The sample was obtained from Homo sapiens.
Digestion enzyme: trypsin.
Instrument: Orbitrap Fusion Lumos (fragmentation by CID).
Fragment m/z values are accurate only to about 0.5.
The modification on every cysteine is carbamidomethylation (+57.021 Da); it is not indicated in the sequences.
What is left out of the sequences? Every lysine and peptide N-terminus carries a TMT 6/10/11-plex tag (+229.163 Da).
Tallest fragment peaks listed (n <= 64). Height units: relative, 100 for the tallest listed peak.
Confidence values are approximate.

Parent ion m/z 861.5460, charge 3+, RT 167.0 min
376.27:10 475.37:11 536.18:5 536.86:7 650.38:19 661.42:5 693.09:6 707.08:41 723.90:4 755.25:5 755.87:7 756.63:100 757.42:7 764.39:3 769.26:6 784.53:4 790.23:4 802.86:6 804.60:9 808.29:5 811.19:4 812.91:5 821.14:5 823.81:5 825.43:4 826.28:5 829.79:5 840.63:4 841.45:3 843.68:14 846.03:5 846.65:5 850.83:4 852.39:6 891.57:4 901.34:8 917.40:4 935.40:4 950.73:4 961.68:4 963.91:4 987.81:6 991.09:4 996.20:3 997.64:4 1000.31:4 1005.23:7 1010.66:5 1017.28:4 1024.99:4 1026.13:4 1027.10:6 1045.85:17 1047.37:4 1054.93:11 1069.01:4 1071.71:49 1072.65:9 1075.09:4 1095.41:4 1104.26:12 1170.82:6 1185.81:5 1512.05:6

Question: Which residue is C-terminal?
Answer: Lysine (K).

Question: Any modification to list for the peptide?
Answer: No reportable modification.

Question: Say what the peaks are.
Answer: y(1) = 376.27; y(2) = 475.37; b(8)²⁺ = 650.38; y(4) = 661.42; b(9)²⁺ = 707.08; b(10)²⁺ = 756.63; y(6)-H2O = 843.68; b(14)²⁺ = 961.68; b(15)²⁺ = 1005.23; b(16)-H2O²⁺ = 1045.85; b(16)²⁺ = 1054.93; y(8) = 1071.71; b(17)²⁺ = 1104.26; y(9) = 1170.82; b(7) = 1185.81; b(10) = 1512.05

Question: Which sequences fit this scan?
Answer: KPFGAILNLVPLAESVVK, probability 99%

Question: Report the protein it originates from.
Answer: Thymidine kinase, cytosolic (TK1, P04183), residues 131 to 148.

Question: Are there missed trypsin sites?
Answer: No, none.

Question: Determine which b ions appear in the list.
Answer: b7, b8, b9, b10, b14, b15, b16 and b17.

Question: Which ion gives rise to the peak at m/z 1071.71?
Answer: The ion y(8) accounts for m/z 1071.71: the last 8 residues (PLAESVVK), charge 1+.